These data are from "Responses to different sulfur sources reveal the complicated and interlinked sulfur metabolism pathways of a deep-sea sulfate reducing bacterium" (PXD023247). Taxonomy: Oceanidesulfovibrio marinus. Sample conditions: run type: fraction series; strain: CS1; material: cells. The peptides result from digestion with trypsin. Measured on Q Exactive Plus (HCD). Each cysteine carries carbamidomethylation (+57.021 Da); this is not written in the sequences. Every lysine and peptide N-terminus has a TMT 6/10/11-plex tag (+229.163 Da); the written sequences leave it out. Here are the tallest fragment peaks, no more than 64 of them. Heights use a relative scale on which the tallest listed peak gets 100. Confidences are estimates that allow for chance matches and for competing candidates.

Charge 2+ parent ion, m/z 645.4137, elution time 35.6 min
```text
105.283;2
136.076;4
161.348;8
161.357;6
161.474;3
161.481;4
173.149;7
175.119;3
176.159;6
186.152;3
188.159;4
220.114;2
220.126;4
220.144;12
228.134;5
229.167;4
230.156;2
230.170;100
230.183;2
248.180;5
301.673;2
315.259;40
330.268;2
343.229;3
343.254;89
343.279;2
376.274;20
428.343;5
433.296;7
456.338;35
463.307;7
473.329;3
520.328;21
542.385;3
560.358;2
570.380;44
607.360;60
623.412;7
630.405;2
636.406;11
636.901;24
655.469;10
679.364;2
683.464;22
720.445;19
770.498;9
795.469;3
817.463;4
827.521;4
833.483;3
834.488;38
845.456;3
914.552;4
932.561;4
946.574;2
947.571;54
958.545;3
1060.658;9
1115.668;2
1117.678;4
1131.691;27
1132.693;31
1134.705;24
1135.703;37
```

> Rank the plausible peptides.
  IINISGSK (0.99)

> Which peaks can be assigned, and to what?
internal-IN	228.134
tag ion	230.170
a1	315.259
b1	343.254
y1	376.274
a2	428.343
b2	456.338
y2	463.307
y3	520.328
a3	542.385
b3	570.380
y4	607.360
precursor-H2O^2+	636.406
precursor-NH3^2+	636.901
a4	655.469
b4	683.464
y5	720.445
b5	770.498
y6-NH3	817.463
b6	827.521
y6	834.488
b7	914.552
y7	947.571

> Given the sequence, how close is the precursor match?
Error +0.6 ppm vs. calculated m/z 645.4133.

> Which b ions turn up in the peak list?
b1, b2, b3, b4, b5, b6 and b7.